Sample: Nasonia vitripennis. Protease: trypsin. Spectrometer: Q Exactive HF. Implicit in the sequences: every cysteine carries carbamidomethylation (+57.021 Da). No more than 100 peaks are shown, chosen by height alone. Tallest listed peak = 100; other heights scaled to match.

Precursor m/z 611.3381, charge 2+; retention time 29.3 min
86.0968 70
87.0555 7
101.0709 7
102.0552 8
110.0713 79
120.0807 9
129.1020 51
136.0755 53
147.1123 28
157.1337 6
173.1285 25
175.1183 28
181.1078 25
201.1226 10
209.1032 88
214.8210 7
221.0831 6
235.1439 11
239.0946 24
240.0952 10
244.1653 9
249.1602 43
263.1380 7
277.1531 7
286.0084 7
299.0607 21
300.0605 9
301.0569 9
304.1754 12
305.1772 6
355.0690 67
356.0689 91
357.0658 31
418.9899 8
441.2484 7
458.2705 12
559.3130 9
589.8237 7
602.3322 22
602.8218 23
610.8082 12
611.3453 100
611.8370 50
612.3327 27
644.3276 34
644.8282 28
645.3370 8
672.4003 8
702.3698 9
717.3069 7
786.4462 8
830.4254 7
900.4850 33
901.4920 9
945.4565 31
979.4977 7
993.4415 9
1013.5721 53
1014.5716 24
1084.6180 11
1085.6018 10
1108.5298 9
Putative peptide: HALNNLTPSVR (firm)
Formula: C52H88N18O16
Mass error: -0.8 ppm
Intensity explained: 37%
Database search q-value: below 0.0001
Source protein: (S)-2-hydroxy-acid oxidase (100120888, A0A7M7G541)
Protein's organism: Nasonia vitripennis
Order not fixed by the main ion series: P8-V10
Labelled peaks: 209.10 = b2, 110.07 = H immonium, 86.10 = L/I immonium, 1013.57 = y9, 900.49 = y8, 175.12 = y1, 181.11 = a2, 1014.57 = y9 13C, 602.82 = p-17^2, 602.33 = p-18^2, 304.18 = b3-18, 458.27 = y4, 1084.62 = y10, 901.49 = y8 13C, 559.31 = y5, 786.45 = y7, 672.40 = y6, 87.06 = N immonium, 441.25 = y4-17, 305.18 = b3-18 13C